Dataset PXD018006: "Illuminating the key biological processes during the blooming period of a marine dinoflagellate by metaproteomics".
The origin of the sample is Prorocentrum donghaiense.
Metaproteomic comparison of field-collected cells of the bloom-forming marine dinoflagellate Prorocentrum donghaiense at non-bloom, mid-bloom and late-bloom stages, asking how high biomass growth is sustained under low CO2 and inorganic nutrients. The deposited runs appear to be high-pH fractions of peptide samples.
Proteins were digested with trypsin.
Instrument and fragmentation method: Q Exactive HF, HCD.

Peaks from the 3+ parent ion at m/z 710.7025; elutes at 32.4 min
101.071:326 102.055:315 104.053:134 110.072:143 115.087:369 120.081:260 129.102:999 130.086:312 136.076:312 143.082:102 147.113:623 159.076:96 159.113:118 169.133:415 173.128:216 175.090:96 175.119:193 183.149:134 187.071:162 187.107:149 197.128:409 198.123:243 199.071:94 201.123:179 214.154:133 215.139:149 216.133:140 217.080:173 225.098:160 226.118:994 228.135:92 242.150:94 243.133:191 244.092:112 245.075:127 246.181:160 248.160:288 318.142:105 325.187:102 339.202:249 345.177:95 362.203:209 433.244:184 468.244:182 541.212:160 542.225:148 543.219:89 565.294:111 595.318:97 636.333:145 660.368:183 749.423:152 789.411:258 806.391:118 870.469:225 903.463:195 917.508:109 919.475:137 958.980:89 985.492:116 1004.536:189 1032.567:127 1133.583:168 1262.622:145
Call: VPQLETSIEESKENLANTK (prob. 99%)
Modified residues: none
Calculated mass: 2129.0852 Da
Error: +0.2 ppm
Matched intensity: 45%
Backbone bonds with an ion: 12 of 18
Measured neutral mass: 2129.086 Da
Stretches of unproven order: V1-P2, L4-I8, N14-L15
Assignments:
101.071 326 immonium Q
102.055 315 immonium E
104.053 134 ?
110.072 143 ?
115.087 369 ?
120.081 260 ?
129.102 999 y_1-H2O
130.086 312 y_1-NH3
136.076 312 ?
143.082 102 ?
147.113 623 y_1
159.076 96 ?
159.113 118 ?
169.133 415 a_2
173.128 216 ?
175.090 96 ?
175.119 193 ?
183.149 134 ?
187.071 162 ?
187.107 149 ?
197.128 409 b_2
198.123 243 ?
199.071 94 ?
201.123 179 ?
214.154 133 ?
215.139 149 ?
216.133 140 ?
217.080 173 ?
225.098 160 ?
226.118 994 ?
228.135 92 ?
242.150 94 ?
243.133 191 ?
244.092 112 ?
245.075 127 ?
246.181 160 ?
248.160 288 y_2
318.142 105 ?
325.187 102 b_3
339.202 249 int(PQL)
345.177 95 y_3-NH3
362.203 209 y_3
433.244 184 y_4
468.244 182 int(PQLE)
541.212 160 ?
542.225 148 ?
543.219 89 ?
565.294 111 ?
595.318 97 ?
636.333 145 ?
660.368 183 y_6
749.423 152 ?
789.411 258 y_7
806.391 118 ?
870.469 225 ?
903.463 195 y_16^2
917.508 109 y_8
919.475 137 ?
958.980 89 y_17-NH3^2
985.492 116 ?
1004.536 189 y_9
1032.567 127 ?
1133.583 168 y_10
1262.622 145 y_11